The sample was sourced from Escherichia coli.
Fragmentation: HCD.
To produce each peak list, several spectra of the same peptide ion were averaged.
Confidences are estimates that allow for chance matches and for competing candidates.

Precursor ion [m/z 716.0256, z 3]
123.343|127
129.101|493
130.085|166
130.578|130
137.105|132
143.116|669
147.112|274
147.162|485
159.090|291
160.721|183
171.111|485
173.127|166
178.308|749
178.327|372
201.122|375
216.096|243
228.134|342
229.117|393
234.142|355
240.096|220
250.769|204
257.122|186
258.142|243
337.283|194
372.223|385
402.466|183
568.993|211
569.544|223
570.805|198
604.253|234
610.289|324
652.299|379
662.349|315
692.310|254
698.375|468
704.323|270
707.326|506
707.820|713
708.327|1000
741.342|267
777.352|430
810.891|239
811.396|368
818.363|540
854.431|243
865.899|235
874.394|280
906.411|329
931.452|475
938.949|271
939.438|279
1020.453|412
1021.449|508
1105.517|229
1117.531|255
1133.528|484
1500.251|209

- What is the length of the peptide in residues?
  20 residues in total.

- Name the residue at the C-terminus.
  K (lysine).

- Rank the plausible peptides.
  GLVEQTNASLLNEN(deam)ANKDSK, 0.85 or GLVEQTNASLLNENAN(deam)KDSK, 0.10

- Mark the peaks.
  - 129.101: y1-H2O
- 130.085: y1-NH3
- 143.116: a2
- 147.112: y1
- 171.111: b2
- 234.142: y2
- 662.349: y6
- 777.352: y7
- 865.899: y16-NH3^2
- 906.411: y8
- 938.949: y17^2
- 939.438: y17^2 iso1
- 1020.453: y9
- 1021.449: y9 iso1
- 1133.528: y10

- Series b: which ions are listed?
  b2.